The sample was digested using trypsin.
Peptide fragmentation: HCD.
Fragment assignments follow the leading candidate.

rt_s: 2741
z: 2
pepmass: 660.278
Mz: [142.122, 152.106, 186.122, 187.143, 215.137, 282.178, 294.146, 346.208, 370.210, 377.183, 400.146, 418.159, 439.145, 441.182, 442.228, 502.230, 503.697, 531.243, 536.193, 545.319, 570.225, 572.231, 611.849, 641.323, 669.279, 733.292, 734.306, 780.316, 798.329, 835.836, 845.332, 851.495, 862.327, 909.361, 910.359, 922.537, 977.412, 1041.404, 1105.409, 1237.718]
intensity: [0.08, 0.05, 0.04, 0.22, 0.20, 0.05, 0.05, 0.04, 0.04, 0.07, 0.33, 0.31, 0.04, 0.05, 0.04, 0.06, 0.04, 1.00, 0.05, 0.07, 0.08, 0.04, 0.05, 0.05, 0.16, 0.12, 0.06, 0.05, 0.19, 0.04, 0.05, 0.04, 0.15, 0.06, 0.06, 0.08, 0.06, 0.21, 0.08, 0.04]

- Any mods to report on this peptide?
  Yes, the peptide has oxidation on M8 and oxidation on M9.

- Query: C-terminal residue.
  Lysine (K).

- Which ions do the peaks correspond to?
  a2 (187.143) | b2 (215.137) | y2 (294.146) | y3-CH4SO (377.183) | y3 (441.182) | int. DQEY (536.193) | y4 (570.225) | y5 (733.292) | y6-CH4SO (798.329) | y6 (862.327) | y8 (1105.409)

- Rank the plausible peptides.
  LTDQEYEM(ox)M(ox)K (confidence 99%)

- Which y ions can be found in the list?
  y2, y3, y4, y5, y6 and y8.

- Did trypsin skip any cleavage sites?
  No missed cleavages.

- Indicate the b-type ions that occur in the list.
  b2.